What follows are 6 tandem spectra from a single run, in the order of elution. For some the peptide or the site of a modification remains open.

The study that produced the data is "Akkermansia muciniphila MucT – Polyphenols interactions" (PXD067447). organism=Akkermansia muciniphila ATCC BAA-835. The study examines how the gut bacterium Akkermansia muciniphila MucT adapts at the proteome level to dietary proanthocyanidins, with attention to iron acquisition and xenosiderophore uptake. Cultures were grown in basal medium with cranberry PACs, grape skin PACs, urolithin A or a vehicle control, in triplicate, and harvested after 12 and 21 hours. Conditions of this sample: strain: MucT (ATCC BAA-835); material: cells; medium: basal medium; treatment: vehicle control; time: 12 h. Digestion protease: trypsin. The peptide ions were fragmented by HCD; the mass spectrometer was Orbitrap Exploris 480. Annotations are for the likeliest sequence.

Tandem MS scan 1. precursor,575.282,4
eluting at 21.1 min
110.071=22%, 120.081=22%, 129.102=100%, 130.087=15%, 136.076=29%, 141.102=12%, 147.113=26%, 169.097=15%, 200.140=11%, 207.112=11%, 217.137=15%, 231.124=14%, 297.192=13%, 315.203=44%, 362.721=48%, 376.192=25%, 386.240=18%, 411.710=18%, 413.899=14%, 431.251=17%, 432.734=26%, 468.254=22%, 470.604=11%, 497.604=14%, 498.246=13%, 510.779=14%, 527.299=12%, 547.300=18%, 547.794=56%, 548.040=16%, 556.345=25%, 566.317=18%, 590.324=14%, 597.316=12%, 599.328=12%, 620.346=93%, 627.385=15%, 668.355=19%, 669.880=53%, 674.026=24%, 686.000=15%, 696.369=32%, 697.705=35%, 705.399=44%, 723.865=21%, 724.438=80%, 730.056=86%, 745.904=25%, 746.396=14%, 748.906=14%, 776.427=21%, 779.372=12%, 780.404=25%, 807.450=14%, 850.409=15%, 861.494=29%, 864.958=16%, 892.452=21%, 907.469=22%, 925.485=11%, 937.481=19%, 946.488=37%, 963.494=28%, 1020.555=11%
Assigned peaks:
m/z 147.113: y1
m/z 590.324: y6
m/z 776.427: y8
m/z 907.469: y9
m/z 1020.555: y10
m/z 510.779: y10²⁺
m/z 129.102: y1-H2O
m/z 130.087: y1-NH3
m/z 136.076: Imm-Y
Likeliest peptide: YKNTDQGENDIIMSVSKNGGK
Confidence: tentative
Lower-ranked matches: YKNTDQGENDLIMSVSKNGGK (tentative)
Probably co-isolated: LPAKYDGFAVSYKHPAAVAPAK (4+, m/z 576.07): y3 315.203, y4 386.240, y6 556.345, y7 627.385, y8 724.438, y9 861.494, b8 892.452, b9 963.494

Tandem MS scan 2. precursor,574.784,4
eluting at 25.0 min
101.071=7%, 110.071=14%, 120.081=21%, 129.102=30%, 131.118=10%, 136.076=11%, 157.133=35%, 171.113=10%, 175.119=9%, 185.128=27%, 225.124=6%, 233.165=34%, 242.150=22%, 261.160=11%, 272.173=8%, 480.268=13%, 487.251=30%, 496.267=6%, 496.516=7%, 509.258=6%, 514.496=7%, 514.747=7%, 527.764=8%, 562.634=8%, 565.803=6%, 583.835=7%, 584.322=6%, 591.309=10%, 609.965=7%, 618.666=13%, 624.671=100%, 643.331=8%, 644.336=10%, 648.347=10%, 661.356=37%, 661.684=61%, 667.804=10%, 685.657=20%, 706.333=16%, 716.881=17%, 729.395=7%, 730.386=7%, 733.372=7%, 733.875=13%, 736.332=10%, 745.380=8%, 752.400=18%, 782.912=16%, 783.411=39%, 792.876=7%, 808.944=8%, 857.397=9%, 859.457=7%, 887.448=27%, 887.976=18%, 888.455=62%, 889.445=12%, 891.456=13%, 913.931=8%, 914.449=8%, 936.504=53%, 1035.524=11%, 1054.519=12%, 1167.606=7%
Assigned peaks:
m/z 175.119: y1
m/z 667.804: y12²⁺
m/z 736.332: y13²⁺
m/z 792.876: y14²⁺
m/z 857.397: y15²⁺
m/z 913.931: y16²⁺
m/z 685.657: y18³⁺
m/z 514.496: y18⁴⁺
m/z 171.113: b2
m/z 242.150: b3
m/z 110.071: Imm-H
m/z 120.081: Imm-F
m/z 514.747: y18⁴⁺ iso1
Likeliest peptide: LGAPMIELHTGCFANHSGRER
Confidence: fairly confident
Lower-ranked matches: none found
Source protein: Pyridoxine 5'-phosphate synthase (pdxJ, B2URE7)
Position in protein: 151-171
Probably co-isolated: ALIQPGTLAHKLYGKDSVTER (4+, m/z 575.07): b2 185.128, y5 591.309, y6 706.333, y8 891.456, y9 1054.519, y10 1167.606

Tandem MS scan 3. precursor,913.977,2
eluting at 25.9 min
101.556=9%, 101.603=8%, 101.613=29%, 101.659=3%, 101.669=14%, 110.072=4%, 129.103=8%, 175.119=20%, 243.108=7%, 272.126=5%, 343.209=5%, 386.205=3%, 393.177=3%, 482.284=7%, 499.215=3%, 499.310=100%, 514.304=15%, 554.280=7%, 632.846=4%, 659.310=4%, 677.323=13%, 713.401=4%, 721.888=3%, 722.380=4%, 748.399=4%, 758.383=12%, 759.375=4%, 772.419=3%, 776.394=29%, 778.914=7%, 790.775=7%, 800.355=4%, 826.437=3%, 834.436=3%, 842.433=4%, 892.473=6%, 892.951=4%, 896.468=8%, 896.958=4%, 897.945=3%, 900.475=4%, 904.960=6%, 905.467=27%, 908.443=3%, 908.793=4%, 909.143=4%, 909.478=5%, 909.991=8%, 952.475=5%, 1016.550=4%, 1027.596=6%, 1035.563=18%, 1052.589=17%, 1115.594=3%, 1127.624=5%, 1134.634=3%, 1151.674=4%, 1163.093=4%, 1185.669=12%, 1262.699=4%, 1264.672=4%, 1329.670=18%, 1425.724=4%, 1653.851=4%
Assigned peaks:
m/z 175.119: y1
m/z 1027.596: y9
m/z 514.304: y9²⁺
m/z 272.126: b3
m/z 800.355: b8
m/z 826.437: y7-NH3
m/z 1425.724: y13-NH3
m/z 834.436: y15-NH3²⁺
m/z 904.960: precursor-H2O²⁺
m/z 905.467: precursor-NH3²⁺
Likeliest peptide: AAELGNEDALANVERVR
Confidence: tentative
Lower-ranked matches: none found

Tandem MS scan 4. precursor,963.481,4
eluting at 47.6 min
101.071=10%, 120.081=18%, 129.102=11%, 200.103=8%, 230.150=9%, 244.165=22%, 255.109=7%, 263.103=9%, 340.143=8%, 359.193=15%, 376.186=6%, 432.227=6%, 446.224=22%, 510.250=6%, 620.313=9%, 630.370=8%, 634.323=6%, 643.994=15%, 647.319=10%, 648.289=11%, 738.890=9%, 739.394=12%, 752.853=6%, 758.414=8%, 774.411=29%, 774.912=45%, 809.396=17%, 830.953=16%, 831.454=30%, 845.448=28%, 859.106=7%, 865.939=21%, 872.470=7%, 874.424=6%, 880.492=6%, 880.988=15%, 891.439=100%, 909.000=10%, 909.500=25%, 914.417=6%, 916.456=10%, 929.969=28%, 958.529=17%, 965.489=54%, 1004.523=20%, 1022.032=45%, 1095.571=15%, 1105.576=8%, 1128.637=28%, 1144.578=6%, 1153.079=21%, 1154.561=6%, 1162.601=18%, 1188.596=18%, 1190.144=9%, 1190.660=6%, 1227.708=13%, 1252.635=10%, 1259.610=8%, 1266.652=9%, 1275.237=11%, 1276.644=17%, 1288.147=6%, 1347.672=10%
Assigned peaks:
m/z 244.165: y2
m/z 432.227: y4
m/z 647.319: y6
m/z 891.439: y8
m/z 446.224: y8²⁺
m/z 1004.523: y9
m/z 1105.576: y10
m/z 1162.601: y11
m/z 1276.644: y12
m/z 1347.672: y13
m/z 230.150: b2
m/z 359.193: b3
m/z 914.417: b9
m/z 752.853: b14²⁺
m/z 809.396: b15²⁺
m/z 865.939: b16²⁺
m/z 929.969: b17²⁺
m/z 620.313: b17³⁺
m/z 965.489: b18²⁺
m/z 643.994: b18³⁺
m/z 1022.032: b19²⁺
m/z 1095.571: b20²⁺
m/z 1153.079: b21²⁺
m/z 1188.596: b22²⁺
m/z 1252.635: b23²⁺
m/z 1288.147: b24²⁺
m/z 859.106: b24³⁺
m/z 129.102: y1-H2O
m/z 1144.578: y11-H2O
m/z 1259.610: y12-NH3
m/z 200.103: internal QA
m/z 263.103: internal FD
m/z 376.186: internal LFD
m/z 101.071: Imm-Q
m/z 120.081: Imm-F
Likeliest peptide: TKEPGSQGEPLHQDIIQALFDAQANGTLPFTNGMPK
Confidence: confident
Lower-ranked matches: none found
Source protein: Pyruvate flavodoxin/ferredoxin oxidoreductase domain protein (Amuc_0799, B2UQ98)
Position in protein: 335-370

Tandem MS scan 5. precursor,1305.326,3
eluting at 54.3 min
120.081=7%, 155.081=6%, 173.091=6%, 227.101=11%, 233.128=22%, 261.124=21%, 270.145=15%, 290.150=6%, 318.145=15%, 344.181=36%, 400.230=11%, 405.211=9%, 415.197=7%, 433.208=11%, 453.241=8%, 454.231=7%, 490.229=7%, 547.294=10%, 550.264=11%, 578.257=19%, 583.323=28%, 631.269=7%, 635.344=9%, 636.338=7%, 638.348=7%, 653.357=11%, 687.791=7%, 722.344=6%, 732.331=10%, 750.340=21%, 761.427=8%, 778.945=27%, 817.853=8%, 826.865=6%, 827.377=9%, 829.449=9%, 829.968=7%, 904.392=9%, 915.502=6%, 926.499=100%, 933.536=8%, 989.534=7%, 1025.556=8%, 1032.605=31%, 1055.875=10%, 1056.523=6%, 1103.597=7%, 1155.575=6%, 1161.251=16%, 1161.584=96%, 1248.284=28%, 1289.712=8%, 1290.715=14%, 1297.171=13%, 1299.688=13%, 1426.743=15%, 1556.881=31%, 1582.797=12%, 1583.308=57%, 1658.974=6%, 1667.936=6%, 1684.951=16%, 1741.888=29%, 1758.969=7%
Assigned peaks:
m/z 400.230: y3
m/z 547.294: y4
m/z 761.427: y6
m/z 1289.712: y11
m/z 1556.881: y14
m/z 778.945: y14²⁺
m/z 1758.969: y16
m/z 915.502: y17²⁺
m/z 1582.797: y29²⁺
m/z 173.091: b2
m/z 270.145: b3
m/z 433.208: b4
m/z 750.340: b7
m/z 155.081: b2-H2O
m/z 415.197: b4-H2O
m/z 732.331: b7-H2O
m/z 405.211: a4
m/z 722.344: a7
m/z 318.145: internal YPG
m/z 578.257: internal PYPGY
m/z 631.269: internal PGYPTD
m/z 120.081: Imm-F
Likeliest peptide: TAPYPGYPTDMQAQMTALFATTPGISVVKDTIFPQR
Confidence: fairly confident
Lower-ranked matches: none found
Source protein: UDP-N-acetylglucosamine 1-carboxyvinyltransferase (murA, B2UNJ3)
Position in protein: 300-335

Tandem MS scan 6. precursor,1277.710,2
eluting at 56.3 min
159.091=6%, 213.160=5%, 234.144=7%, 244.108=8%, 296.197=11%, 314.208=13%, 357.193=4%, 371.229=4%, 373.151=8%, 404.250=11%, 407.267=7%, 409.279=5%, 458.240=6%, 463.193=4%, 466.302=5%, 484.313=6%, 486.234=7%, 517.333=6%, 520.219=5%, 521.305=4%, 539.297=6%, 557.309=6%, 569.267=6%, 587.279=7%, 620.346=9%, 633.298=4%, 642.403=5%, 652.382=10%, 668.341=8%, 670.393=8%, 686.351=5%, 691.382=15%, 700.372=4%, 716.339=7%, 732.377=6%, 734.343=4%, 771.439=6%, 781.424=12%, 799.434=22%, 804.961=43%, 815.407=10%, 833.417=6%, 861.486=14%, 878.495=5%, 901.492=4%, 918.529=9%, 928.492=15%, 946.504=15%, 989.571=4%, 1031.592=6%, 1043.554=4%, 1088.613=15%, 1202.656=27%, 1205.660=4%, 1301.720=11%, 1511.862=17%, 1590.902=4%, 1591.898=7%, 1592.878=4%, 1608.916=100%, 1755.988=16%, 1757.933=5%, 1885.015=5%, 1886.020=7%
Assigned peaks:
m/z 234.144: y2
m/z 404.250: y4
m/z 517.333: y5
m/z 620.346: y6
m/z 691.382: y7
m/z 861.486: y9
m/z 1031.592: y11
m/z 1088.613: y12
m/z 1202.656: y13
m/z 1301.720: y14
m/z 1511.862: y16
m/z 1608.916: y17
m/z 804.961: y17²⁺
m/z 1755.988: y18
m/z 878.495: y18²⁺
m/z 1885.015: y19
m/z 213.160: b2
m/z 314.208: b3
m/z 484.313: b5
m/z 670.393: b6
m/z 799.434: b7
m/z 946.504: b8
m/z 1043.554: b9
m/z 1590.902: y17-H2O
m/z 1591.898: y17-NH3
m/z 296.197: b3-H2O
m/z 409.279: b4-H2O
m/z 466.302: b5-H2O
m/z 652.382: b6-H2O
m/z 781.424: b7-H2O
m/z 928.492: b8-H2O
m/z 771.439: a7
m/z 244.108: internal GW
m/z 357.193: internal LGW
m/z 371.229: internal LGLS
m/z 373.151: internal GWE
m/z 407.267: internal PPLV
m/z 458.240: internal TLGW
m/z 486.234: internal LGWE
m/z 520.219: internal GWEF
m/z 521.305: internal PPLVN
m/z 159.091: Imm-W
m/z 1886.020: y19 iso1
Likeliest peptide: VLTLGWEFPPLVNGGLGIACLGLSK
Confidence: confident
Lower-ranked matches: none found
Source protein: starch synthase (Amuc_1869, B2UN72)
Position in protein: 6-30